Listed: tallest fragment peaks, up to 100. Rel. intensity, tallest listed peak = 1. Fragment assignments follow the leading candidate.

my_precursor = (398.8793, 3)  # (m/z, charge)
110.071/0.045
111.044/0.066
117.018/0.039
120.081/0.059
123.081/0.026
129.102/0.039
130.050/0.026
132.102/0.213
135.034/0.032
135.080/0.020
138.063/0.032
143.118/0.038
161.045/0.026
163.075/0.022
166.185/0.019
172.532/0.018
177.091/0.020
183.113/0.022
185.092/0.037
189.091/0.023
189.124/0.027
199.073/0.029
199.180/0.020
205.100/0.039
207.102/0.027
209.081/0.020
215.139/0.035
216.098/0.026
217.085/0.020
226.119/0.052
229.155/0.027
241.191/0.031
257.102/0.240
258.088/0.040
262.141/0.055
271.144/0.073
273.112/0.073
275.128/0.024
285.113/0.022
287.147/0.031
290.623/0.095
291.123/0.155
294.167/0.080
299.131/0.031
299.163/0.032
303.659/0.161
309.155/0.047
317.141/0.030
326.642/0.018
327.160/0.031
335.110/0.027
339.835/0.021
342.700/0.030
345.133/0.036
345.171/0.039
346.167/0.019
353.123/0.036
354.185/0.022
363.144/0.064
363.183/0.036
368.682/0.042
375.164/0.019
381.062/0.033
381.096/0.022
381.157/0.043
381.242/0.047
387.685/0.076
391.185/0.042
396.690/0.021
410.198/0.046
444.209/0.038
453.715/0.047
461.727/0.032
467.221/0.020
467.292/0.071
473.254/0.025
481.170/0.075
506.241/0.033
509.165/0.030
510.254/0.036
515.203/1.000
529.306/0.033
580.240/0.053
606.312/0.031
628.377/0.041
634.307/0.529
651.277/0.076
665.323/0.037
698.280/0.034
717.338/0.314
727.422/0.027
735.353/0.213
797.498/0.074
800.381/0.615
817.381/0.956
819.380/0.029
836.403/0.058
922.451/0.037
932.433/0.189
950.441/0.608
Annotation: y1+ +L at 132.10, b2+ +RH at 294.17, b3++ +D at 205.10, b4+ +P at 506.24, b5+ +Q at 634.31, b6+ +T at 735.35, b7+ +T at 836.40, b8+ +N at 950.44, b3-H2O+ at 391.19, b6-H2O+ at 717.34, b7-NH3+ at 819.38, b8-H2O+ at 932.43, a5+ at 606.31, a8+ at 922.45, immonium H at 110.07
Peptide: RHDPQTTNLL
Confidence: 0.99
PTMs: none
Monoisotopic mass: 1193.6153 Da
Precursor mass error: +0.7 ppm
Source protein: CD81 antigen (CD81, P60033)
Location: 36-45
Protein's organism: Homo sapiens

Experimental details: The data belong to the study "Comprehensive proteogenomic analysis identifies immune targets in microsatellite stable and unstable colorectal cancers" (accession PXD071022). The sample derives from Homo sapiens. Sample details: material: primary tumor tissue (colon); clinical group: colorectal adenocarcinoma; extract: HLA class I peptides (W6/32 immunoprecipitation). No protease was used to prepare these peptides. Spectrometer: Orbitrap Ascend.